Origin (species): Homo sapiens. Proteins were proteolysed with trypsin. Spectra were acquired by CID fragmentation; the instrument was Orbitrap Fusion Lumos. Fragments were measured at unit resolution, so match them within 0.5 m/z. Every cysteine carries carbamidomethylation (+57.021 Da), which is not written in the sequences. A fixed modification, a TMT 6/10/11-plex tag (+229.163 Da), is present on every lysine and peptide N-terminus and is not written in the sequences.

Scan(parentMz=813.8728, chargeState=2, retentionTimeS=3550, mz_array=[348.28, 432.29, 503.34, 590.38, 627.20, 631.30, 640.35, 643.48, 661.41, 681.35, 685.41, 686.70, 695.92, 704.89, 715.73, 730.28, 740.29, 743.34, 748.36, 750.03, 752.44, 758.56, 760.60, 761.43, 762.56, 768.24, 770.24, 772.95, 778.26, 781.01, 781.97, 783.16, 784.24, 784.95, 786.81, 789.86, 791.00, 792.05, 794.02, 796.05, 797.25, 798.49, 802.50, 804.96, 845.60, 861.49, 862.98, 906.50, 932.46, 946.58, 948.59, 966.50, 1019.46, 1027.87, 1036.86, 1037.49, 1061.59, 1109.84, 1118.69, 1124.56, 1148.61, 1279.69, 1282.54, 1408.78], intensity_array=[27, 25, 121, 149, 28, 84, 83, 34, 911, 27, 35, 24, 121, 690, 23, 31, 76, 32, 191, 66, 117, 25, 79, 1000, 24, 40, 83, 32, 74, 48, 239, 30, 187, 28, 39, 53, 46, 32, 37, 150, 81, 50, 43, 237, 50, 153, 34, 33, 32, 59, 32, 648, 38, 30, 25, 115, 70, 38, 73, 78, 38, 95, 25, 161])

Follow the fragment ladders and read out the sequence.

Precursor: m/z 813.8728; charge: 2+; neutral mass: 1625.731 Da.

y ions read from the C-terminal end; the starting point is water plus a proton (19.018):
y(n) 348.28: +329.26 = an unassigned stretch
y(n) 681.35: +333.07 = perhaps F + W, or M(+15.99) + W (order unknown)
y(n) 966.50: +285.15 = perhaps E + R, or V + W (order unknown)
y(n) 1037.49: +70.99 = A
y(n) 1124.56: +87.07 = S
y(n) 1282.54: +157.98 = perhaps A + S, or G + T (order unknown)
From the final y ion to the full peptide (MH+): 344.20 = D with the terminal +229.16

Series: b; read from: N-terminus; start: a proton (1.007):
b2 432.29: +431.28 = perhaps A + M, or D + S, or T + T, after taking off the terminal +229.16 (order unknown)
b3 503.34: +71.05 = A
b4 590.38: +87.04 = S
b5 661.41: +71.03 = A
b6 758.56: +97.15 = P
b7 845.60: +87.04 = S
b8 946.58: +100.98 = T
b9 1061.59: +115.01 = D
b10 1148.61: +87.02 = S
b11 1279.69: +131.08 = M
b12 1408.78: +129.09 = E
Gap between the last b ion and the whole peptide (MH+, less water): 199.95 = perhaps A + E, or L/I + S, or T + V (order unknown)

The complement of y 1282.54 lies 87.08 from b 432.29: S

Result: DSASAPSTDSME{199.95}, incomplete where a mass is shown.

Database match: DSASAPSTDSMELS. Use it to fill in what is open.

Gap 199.95 -> LS (200.116)
The peptide's calculated mass is 1625.729 Da.

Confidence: high, 99%
Labelled peaks:
- 348.28: y3
- 432.29: b2
- 503.34: b3
- 590.38: b4
- 643.48: b5-H2O
- 661.41: b5
- 681.35: y6
- 758.56: b6
- 804.96: p-H2O++
- 845.60: b7
- 946.58: b8
- 966.50: y9
- 1019.46: y10-H2O
- 1037.49: y10
- 1061.59: b9
- 1124.56: y11
- 1148.61: b10
- 1279.69: b11
- 1282.54: y13
- 1408.78: b12